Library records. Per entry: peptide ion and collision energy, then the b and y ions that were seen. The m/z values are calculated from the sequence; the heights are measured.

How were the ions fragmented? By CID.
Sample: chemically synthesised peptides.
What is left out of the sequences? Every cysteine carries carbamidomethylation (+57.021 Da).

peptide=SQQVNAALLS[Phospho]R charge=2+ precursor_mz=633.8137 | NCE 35
216.098 [40] (b2)
320.165 [2] (y5(2+))
342.117 [42] (y2)
344.156 [50] (b3)
355.683 [11] (y6(2+))
412.705 [7] (y7(2+))
443.225 [61] (b4)
455.201 [24] (y3)
462.239 [12] (y8(2+))
526.268 [32] (y9(2+))
557.268 [17] (b5)
568.285 [64] (y4)
590.298 [26] (y10(2+))
628.305 [2] (b6)
639.323 [14] (y5)
699.342 [26] (b7)
710.360 [44] (y6)
812.426 [30] (b8)
824.403 [100] (y7)
923.471 [47] (y8)
925.510 [27] (b9)
1051.530 [45] (y9)
1092.509 [5] (b10)

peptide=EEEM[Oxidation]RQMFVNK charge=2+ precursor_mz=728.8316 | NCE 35
261.156 [41] (y2)
360.224 [24] (y3)
388.135 [3] (b3)
475.689 [7] (b7(2+))
507.293 [34] (y4)
535.170 [59] (b4)
549.223 [10] (b8(2+))
598.757 [10] (b9(2+))
599.789 [69] (y9(2+))
638.333 [24] (y5)
655.779 [48] (b10(2+))
664.310 [86] (y10(2+))
691.272 [10] (b5)
766.392 [10] (y6)
819.330 [10] (b6)
922.493 [17] (y7)
950.371 [45] (b7)
1069.528 [7] (y8)
1097.439 [52] (b8)
1196.507 [100] (b9)
1198.571 [3] (y9)
1310.550 [41] (b10)

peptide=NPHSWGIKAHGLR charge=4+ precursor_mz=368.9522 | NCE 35
175.119 [2] (y1)
212.103 [5] (b2)
284.512 [5] (y8(3+))
311.640 [12] (b5(2+))
331.175 [5] (b9(3+))
341.211 [74] (y6(2+))
345.224 [12] (y3)
346.538 [2] (y9(3+))
375.549 [19] (y10(3+))
376.861 [2] (b10(3+))
397.753 [5] (y7(2+))
421.235 [71] (y11(3+))
426.264 [36] (y8(2+))
453.586 [100] (y12(3+))
562.820 [2] (y10(2+))

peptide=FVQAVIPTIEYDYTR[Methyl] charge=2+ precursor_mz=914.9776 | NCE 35
375.203 [3] (b3)
446.240 [7] (b4)
545.308 [22] (b5)
642.827 [1] (y10(2+))
658.392 [32] (b6)
731.336 [2] (y5)
791.909 [6] (y13(2+))
860.378 [7] (y6)
969.577 [4] (b9)
973.463 [1] (y7)
1074.510 [2] (y8)
1098.619 [1] (b10)
1171.563 [100] (y9)
1284.647 [34] (y10)
1383.715 [4] (y11)
1454.753 [3] (y12)

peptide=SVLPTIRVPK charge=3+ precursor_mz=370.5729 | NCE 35
187.108 [11] (b2)
300.192 [2] (b3)
405.763 [17] (y7(2+))
462.305 [100] (y8(2+))

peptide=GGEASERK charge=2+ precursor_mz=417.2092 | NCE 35
147.113 [15] (y1)
244.093 [19] (b3)
260.148 [3] (y4(2+))
295.666 [40] (y5(2+))
303.214 [65] (y2)
315.130 [21] (b4)
344.156 [2] (b7(2+))
360.188 [29] (y6(2+))
388.698 [28] (y7(2+))
402.162 [18] (b5)
432.257 [20] (y3)
519.289 [100] (y4)
531.205 [10] (b6)
590.326 [73] (y5)
687.306 [25] (b7)
719.368 [9] (y6)

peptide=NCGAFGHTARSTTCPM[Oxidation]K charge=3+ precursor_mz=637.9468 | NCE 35
275.081 [10] (b2)
276.119 [1] (y4(2+))
332.102 [4] (b3)
391.201 [1] (y3)
403.139 [3] (b4)
534.252 [3] (y9(2+))
550.208 [1] (b5)
584.776 [4] (y10(2+))
653.306 [3] (y11(2+))
681.816 [17] (y12(2+))
755.350 [30] (y13(2+))
761.320 [3] (b14(2+))
790.869 [10] (y14(2+))
819.380 [100] (y15(2+))
883.364 [3] (b16(2+))
899.395 [2] (y16(2+))

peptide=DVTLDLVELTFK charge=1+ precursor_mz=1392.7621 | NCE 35
395.229 [4] (y3)
429.234 [4] (b4)
508.313 [36] (y4)
544.261 [13] (b5)
637.356 [57] (y5)
657.345 [43] (b6)
736.424 [30] (y6)
756.414 [56] (b7)
849.508 [100] (y7)
885.456 [69] (b8)
964.535 [29] (y8)
998.540 [31] (b9)
1077.619 [11] (y9)
1099.588 [24] (b10)
1178.667 [23] (y10)
1246.656 [7] (b11)
1277.735 [55] (y11)

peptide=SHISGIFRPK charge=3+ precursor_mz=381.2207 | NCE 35
122.586 [1] (y2(2+))
147.113 [18] (y1)
200.637 [2] (y3(2+))
213.111 [2] (b4(2+))
225.098 [58] (b2)
241.622 [2] (b5(2+))
244.166 [13] (y2)
274.171 [30] (y4(2+))
298.164 [2] (b6(2+))
330.713 [9] (y5(2+))
338.182 [19] (b3)
359.224 [19] (y6(2+))
371.698 [19] (b7(2+))
400.267 [19] (y3)
402.740 [41] (y7(2+))
425.214 [3] (b4)
449.748 [27] (b8(2+))
459.282 [100] (y8(2+))
482.236 [39] (b5)
498.275 [9] (b9(2+))
527.811 [5] (y9(2+))
547.335 [85] (y4)
595.320 [16] (b6)
660.419 [3] (y5)
717.441 [10] (y6)
804.473 [6] (y7)

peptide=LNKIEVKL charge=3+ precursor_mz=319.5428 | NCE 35
228.134 [3] (b2)
235.160 [1] (b4(2+))
299.682 [1] (b5(2+))
356.229 [2] (b3)
359.265 [5] (y3)
365.247 [11] (y6(2+))
413.263 [8] (b7(2+))
422.269 [100] (y7(2+))
488.308 [3] (y4)
601.392 [1] (y5)

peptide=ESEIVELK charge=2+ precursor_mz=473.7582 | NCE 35
147.113 [2] (y1)
260.197 [14] (y2)
365.721 [2] (y6(2+))
389.239 [100] (y3)
488.308 [80] (y4)
601.392 [12] (y5)
687.320 [1] (b6)
730.435 [4] (y6)

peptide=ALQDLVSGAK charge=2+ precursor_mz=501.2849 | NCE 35
147.113 [2] (y1)
185.128 [19] (b2)
275.171 [11] (y3)
313.187 [14] (b3)
362.203 [33] (y4)
409.224 [100] (y8(2+))
428.214 [8] (b4)
461.272 [26] (y5)
465.766 [13] (y9(2+))
541.298 [14] (b5)
574.356 [12] (y6)
640.366 [17] (b6)
689.383 [61] (y7)
727.398 [9] (b7)
817.441 [87] (y8)
855.457 [14] (b9)

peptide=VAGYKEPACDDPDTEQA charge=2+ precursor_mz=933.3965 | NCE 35
391.198 [6] (b4)
448.204 [4] (y4)
519.293 [8] (b5)
648.335 [32] (b6)
660.284 [51] (y6)
709.798 [2] (b13(2+))
738.301 [5] (y13(2+))
745.388 [3] (b7)
760.322 [10] (b14(2+))
775.310 [17] (y7)
816.425 [29] (b8)
819.833 [5] (y14(2+))
824.843 [16] (b15(2+))
848.344 [50] (y15(2+))
883.862 [13] (y16(2+))
888.873 [100] (b16(2+))
890.337 [15] (y8)
976.456 [35] (b9)
1050.368 [13] (y9)
1091.483 [24] (b10)
1121.405 [3] (y10)
1206.510 [77] (b11)
1218.458 [53] (y11)
1303.562 [1] (b12)
1347.500 [18] (y12)
1418.589 [13] (b13)
1475.595 [7] (y13)
1519.637 [6] (b14)
1648.680 [18] (b15)